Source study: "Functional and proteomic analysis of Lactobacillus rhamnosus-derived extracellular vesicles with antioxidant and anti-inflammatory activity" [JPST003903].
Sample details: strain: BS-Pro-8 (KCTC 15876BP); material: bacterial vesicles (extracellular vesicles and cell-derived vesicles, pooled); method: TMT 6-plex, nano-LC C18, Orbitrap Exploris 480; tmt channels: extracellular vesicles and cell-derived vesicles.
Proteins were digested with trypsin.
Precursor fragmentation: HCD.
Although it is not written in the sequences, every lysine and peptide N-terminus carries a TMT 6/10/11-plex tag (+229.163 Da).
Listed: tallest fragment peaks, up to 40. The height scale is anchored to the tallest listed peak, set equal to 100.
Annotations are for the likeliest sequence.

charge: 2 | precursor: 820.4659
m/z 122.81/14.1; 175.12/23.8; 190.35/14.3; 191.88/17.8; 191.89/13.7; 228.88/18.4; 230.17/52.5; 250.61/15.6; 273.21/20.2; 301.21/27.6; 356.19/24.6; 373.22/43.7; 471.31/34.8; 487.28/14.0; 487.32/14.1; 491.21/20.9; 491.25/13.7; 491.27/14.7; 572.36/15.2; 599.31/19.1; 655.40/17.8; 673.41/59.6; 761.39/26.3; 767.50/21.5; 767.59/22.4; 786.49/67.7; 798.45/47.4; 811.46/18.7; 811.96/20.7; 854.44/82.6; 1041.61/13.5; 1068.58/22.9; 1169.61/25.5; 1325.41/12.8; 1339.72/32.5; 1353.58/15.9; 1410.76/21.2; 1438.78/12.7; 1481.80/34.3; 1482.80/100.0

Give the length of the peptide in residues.
14 amino acid residues.

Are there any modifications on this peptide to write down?
Nope.

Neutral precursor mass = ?
The m/z less the proton mass (1.00728), all multiplied by 2, is 1638.917 Da.

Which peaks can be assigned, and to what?
175.12 is y1 +R, 373.22 is y3 +PT, 599.31 is y5 +PE, 854.44 is y8 +PGT, 1068.58 is y10 +TI, 1169.61 is y11 +T, 1339.72 is y13 +GL, 301.21 is b1 +A, 471.31 is b3 +GL, 572.36 is b4 +T, 673.41 is b5 +T, 786.49 is b6 +I, 1041.61 is b9 +PGT, 356.19 is y3-NH3, 655.40 is b5-H2O, 273.21 is a1, 811.46 is prec-H2O²⁺, 230.17 is cleaved tag, 811.96 is prec-H2O²⁺ M+1

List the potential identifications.
AGLTTIPGTPEPTR (0.99)

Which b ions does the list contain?
b1, b3, b4, b5, b6 and b9.

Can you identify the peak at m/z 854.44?
mz=854.44; ion=y8; description=the last 8 residues (PGTPEPTR), charge 1+